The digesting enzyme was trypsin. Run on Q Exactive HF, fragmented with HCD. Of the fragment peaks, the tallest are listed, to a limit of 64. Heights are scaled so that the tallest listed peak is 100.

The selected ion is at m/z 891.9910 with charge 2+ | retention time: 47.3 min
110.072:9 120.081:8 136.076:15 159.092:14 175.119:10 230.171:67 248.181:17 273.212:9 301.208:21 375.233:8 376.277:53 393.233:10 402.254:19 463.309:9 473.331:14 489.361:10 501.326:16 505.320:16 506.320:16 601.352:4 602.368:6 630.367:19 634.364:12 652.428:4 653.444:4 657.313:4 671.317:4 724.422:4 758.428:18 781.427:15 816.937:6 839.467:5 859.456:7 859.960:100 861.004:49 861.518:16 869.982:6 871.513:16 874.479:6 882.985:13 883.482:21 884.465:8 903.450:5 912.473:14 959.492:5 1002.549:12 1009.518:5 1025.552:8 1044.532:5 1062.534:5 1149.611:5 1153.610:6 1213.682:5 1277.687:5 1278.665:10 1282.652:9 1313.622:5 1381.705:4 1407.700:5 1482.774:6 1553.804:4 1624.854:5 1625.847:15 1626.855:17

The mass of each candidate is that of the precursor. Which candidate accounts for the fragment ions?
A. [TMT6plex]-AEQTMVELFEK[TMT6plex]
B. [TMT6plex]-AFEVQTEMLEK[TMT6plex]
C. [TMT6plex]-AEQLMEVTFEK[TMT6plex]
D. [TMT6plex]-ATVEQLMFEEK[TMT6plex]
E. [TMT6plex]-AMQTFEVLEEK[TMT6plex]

(D)
Matched b and y ions per candidate: 6 for A, 6 for B, 6 for C, 19 for D and 8 for E.

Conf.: near certain
Ion assignments: 230.171 is cleaved tag; 376.277 is y_1; 883.482 is prec-NH3++; 301.208 is b_1; 630.367 is b_4; 402.254 is b_2; 758.428 is b_5; 871.513 is b_6; 505.320 is y_2; 501.326 is b_3; 781.427 is y_4; 912.473 is y_5; 473.331 is a_3; 882.985 is prec-H2O++; 1002.549 is b_7; 634.364 is y_3; 1278.665 is b_9; 1282.652 is y_8; 273.212 is a_1; 120.081 is imm(F); 1025.552 is y_6; 1153.610 is y_7; 602.368 is a_4; 1482.774 is y_10; 1149.611 is b_8; 1407.700 is b_10